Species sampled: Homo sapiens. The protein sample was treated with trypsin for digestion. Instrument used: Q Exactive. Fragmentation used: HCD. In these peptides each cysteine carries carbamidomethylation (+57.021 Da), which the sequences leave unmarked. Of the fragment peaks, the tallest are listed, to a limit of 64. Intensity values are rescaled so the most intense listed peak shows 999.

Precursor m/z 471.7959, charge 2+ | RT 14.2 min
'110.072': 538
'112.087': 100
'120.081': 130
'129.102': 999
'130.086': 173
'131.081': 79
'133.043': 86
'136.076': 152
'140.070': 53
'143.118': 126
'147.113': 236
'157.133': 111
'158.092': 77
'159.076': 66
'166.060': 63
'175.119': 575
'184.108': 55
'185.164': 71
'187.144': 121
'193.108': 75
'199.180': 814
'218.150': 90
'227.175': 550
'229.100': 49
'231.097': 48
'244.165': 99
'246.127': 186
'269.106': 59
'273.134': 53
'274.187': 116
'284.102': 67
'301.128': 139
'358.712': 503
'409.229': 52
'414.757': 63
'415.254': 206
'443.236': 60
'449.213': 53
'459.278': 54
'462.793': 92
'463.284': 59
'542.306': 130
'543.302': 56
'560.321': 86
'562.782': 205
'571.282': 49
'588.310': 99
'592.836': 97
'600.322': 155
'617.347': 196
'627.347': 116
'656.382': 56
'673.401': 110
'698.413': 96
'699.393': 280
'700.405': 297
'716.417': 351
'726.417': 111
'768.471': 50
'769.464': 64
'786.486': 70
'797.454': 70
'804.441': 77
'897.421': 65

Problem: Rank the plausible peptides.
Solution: LIVGTAGRR - 99%

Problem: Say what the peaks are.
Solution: Imm-R-17 at 112.09, int GT-28 at 131.08, y1-17 at 158.09, int GT at 159.08, y1 at 175.12, a2 at 199.18, b2 at 227.18, y7^2+ at 358.71, y8^2+ at 415.25, y4 at 459.28, precursor-18^2+ at 462.79, precursor-17^2+ at 463.28, y5-17 at 543.30, y5 at 560.32, y6-17 at 600.32, y6 at 617.35, y7-17 at 699.39, y7 at 716.42, b8 at 768.47